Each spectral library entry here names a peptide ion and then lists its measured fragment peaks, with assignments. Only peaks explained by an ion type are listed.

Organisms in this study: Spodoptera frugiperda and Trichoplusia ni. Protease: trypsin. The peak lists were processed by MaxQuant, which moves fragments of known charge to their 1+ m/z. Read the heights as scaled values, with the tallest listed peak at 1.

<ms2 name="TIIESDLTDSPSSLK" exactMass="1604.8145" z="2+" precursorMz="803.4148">
<mass>129.102 187.144 215.139 243.133 445.192 531.316 618.346 733.374 834.420 947.505 1062.531 1149.563 1260.590 1278.613</mass>
<ab>0.036 1.000 0.700 0.106 0.098 0.332 0.287 0.181 0.289 0.299 0.079 0.839 0.106 0.671</ab>
<ann>"y1-H2O+" "a2+" "b2+" "int IE" "int IESD" "y5+" "y6+" "y7+" "y8+" "y9+" "y10+" "y11+" "y12-H2O+" "y12+"</ann>
</ms2>
Match confidence: 99%